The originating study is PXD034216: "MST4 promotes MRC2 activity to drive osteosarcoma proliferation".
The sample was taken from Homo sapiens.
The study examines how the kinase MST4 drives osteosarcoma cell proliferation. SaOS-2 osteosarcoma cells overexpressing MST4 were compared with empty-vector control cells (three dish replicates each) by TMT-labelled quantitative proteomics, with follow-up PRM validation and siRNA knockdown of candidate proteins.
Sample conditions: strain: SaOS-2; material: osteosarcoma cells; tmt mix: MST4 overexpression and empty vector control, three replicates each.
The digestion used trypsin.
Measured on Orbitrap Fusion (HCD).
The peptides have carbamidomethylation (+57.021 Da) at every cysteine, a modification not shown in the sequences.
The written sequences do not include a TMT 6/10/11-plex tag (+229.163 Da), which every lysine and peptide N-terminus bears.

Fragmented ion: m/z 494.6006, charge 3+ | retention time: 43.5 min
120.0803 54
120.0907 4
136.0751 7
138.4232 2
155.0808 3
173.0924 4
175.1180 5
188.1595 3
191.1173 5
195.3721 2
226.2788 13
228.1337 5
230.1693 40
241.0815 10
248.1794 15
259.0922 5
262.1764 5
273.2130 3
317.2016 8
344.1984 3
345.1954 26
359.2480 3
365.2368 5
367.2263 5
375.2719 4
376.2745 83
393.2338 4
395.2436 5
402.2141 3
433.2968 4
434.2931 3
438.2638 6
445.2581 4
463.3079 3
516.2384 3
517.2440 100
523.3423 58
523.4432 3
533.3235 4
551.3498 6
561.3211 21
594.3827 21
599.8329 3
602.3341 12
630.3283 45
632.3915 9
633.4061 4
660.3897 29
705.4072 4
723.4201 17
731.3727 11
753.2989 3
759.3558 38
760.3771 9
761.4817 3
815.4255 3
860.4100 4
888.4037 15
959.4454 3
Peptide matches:
* N(deam)GDLEEAFK: firm
Modifications: deamidation on N1; Molecular formula: C60[13C]8H106N12[15N]2O22; Mass error: -1.0 ppm; Source protein: DNA excision repair protein ERCC-6-like (ERCC6L, Q2NKX8); Residues: 34-42; Taxon: Homo sapiens; Precursor neutral mass: 1480.780 Da; Order not fixed by the main ion series: none
What each peak is: Imm-F = 120.0803; whole tag = 230.1693; int EE-H2O = 241.0815; int EE = 259.0922; y2 2+ = 262.1764; a1 = 317.2016; b1 = 345.1954; y1-NH3 = 359.2480; y1 = 376.2745; b2 = 402.2141; b3 = 517.2440; y2 = 523.3423; y3 = 594.3827; a4 = 602.3341; b4 = 630.3283; y4-H2O = 705.4072; y4 = 723.4201; b6 = 888.4037; b7 = 959.4454